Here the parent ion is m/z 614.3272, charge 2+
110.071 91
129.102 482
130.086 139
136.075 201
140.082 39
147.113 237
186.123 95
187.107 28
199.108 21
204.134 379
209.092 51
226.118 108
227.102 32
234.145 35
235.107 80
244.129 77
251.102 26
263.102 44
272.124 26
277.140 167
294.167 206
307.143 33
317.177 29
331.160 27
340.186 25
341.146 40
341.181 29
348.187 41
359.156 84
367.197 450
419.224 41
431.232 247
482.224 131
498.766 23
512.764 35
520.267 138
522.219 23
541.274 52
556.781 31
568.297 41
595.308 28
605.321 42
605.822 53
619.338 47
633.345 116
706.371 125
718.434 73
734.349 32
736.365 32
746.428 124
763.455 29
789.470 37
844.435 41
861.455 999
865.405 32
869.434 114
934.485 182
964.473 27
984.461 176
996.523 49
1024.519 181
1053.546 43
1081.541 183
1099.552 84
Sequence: HRPELIDYGK (99%)
Modifications: none; Precursor mass error: -0.8 ppm; Share of listed intensity explained: 78%; Species: Homo sapiens; Measured neutral mass: 1226.640 Da
Peak assignments:
H immonium: 110.071
y_1-H2O: 129.102
y_1-NH3: 130.086
Y immonium: 136.075
y_1: 147.113
y_2-H2O: 186.123
y_2-NH3: 187.107
int. PE-CO: 199.108
y_2: 204.134
int. PE-H2O: 209.092
int. PE: 227.102
b_2-NH3: 277.140
b_2: 294.167
b_5(2+): 317.177
int. PEL: 340.186
y_3: 367.197
y_7(2+): 419.224
b_7(2+): 431.232
y_4: 482.224
b_8(2+): 512.764
b_4: 520.267
b_9(2+): 541.274
int. PELID: 568.297
y_5: 595.308
precursor-H2O(2+): 605.321
precursor-H2O(2+) 13C: 605.822
b_5: 633.345
a_6: 718.434
b_6: 746.428
b_7-NH3: 844.435
b_7: 861.455
y_8: 934.485
a_8: 996.523
b_8: 1024.519
a_9: 1053.546
b_9: 1081.541

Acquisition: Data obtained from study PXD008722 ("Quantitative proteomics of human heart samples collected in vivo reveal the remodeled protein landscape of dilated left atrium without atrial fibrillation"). Taxonomy: Homo sapiens. The protease used was trypsin. Instrument: Q Exactive, HCD.